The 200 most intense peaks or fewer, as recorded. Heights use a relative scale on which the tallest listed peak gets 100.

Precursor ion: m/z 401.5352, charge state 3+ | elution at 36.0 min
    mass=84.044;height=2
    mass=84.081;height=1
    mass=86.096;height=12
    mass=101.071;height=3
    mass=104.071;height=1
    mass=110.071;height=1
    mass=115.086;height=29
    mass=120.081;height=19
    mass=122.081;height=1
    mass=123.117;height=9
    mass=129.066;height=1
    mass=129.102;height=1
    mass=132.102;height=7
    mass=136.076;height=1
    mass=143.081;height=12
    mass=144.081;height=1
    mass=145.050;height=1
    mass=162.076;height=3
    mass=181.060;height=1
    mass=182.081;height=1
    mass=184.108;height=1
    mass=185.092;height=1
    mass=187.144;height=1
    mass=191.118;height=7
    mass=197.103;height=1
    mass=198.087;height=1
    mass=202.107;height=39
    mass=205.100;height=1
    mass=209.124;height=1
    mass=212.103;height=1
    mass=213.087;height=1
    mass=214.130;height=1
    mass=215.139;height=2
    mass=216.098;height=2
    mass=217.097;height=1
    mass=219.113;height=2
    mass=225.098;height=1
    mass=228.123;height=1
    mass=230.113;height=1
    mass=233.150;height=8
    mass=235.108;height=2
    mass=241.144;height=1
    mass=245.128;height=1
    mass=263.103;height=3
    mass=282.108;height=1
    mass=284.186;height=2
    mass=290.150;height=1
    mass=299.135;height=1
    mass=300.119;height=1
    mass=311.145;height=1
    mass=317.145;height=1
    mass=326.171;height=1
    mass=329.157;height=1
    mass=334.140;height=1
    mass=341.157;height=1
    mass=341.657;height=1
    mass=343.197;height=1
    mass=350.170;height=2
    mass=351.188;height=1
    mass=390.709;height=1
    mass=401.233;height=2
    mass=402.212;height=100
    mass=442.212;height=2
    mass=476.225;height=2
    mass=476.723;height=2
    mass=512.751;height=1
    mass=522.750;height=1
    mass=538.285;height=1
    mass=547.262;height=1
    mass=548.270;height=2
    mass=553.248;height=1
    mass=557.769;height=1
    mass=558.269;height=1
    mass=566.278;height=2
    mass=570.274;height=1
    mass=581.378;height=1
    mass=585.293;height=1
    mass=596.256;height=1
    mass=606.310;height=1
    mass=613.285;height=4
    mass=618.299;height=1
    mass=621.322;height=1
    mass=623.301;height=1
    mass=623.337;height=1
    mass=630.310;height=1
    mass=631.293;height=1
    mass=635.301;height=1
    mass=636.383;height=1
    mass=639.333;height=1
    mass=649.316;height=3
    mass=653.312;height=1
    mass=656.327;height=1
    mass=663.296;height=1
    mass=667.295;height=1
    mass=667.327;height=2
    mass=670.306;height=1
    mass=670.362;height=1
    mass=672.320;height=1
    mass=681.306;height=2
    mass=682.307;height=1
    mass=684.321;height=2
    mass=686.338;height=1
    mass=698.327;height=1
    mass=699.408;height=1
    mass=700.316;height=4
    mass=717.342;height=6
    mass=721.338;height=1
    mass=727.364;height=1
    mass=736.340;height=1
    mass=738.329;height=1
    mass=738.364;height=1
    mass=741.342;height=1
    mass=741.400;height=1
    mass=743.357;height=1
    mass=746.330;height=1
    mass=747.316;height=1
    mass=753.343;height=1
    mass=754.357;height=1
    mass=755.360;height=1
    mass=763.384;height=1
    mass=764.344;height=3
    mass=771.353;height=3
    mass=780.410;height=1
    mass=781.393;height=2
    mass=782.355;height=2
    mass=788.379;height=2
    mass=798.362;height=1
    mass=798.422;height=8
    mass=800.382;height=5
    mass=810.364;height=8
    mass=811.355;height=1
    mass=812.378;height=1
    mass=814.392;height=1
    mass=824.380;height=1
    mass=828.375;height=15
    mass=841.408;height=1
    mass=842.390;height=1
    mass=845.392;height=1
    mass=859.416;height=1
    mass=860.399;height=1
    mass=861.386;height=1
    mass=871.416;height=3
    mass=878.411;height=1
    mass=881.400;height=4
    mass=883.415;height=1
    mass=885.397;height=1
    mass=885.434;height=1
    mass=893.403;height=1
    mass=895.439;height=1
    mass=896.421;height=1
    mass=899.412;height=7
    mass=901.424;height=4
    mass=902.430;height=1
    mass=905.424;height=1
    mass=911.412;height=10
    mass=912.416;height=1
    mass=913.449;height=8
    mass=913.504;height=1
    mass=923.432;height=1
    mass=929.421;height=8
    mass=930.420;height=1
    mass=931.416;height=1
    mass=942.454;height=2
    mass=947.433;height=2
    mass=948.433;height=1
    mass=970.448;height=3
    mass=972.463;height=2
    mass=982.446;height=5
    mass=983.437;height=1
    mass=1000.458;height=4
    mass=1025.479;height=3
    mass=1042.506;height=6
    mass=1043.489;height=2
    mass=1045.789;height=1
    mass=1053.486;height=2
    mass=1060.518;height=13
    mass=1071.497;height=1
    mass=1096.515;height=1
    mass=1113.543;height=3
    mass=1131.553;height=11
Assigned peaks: 115.086 [a2], 120.081 [immonium F], 1060.518 [y9], 143.081 [b2], 86.096 [immonium L/I], 1131.553 [y10], 233.150 [y2], 798.422 [y7], 913.449 [y8], 132.102 [y1], 191.118 [internal AF-28], 1042.506 [y9-18], 970.448 [b9], 1113.543 [y10-18], 263.103 [internal FD], 101.071 [immonium Q], 1043.489 [y9-17], 1053.486 [b10-18], 216.098 [internal SQ], 781.393 [y7-17], 476.723 [b9-18^2], 215.139 [y2-18], 476.225 [internal FDGR], 942.454 [a9], 219.113 [internal AF], 84.044 [immonium Q-17], 235.108 [internal FD-28], 566.278 [y10^2], 585.293 [y5], 390.709 [y7-18^2], 110.071 [immonium H], 343.197 [y3-18], 896.421 [y8-17], 1071.497 [b10], 334.140 [internal AFD], 299.135 [internal SQT-18], 842.390 [b8], 351.188 [internal GRH], 317.145 [internal SQT], 895.439 [y8-18], 212.103 [internal QT-18], 214.130 [internal GR], 824.380 [b8-18], 329.157 [internal DGR], 618.299 [b6], 780.410 [y7-18], 230.113 [internal QT], 198.087 [internal SQ-18], 290.150 [b3], 557.769 [y10-17^2], 225.098 [internal HS], 197.103 [internal HS-28], 741.400 [y6], 738.329 [b7-17], 814.392 [a8]
Sequence: AAFDGRHSQTL, high
Monoisotopic mass: 1201.5840 Da; Intensity explained: 38%; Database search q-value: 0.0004; Source protein: Melanoma antigen preferentially expressed in tumors (PRAME, P78395); Location: 59-69; Residues the ladder does not order: H7-S8

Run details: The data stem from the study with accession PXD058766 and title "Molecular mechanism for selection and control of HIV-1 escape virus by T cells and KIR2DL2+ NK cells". The study's record names Homo sapiens and Human immunodeficiency virus 1. The sample: strain: CD4.221-C*12:02; material: B lymphoblastoid cells; treatment: HIV-1 NL4-3 PolV472A infection; genotype: virus Pol V472A mutant; time: 3 days post infection; extract: HLA class I peptides (W6/32 immunoprecipitation); fraction: even fraction pool. No enzymatic digestion preceded the measurement of these peptides. The measurements were made on Q Exactive HF.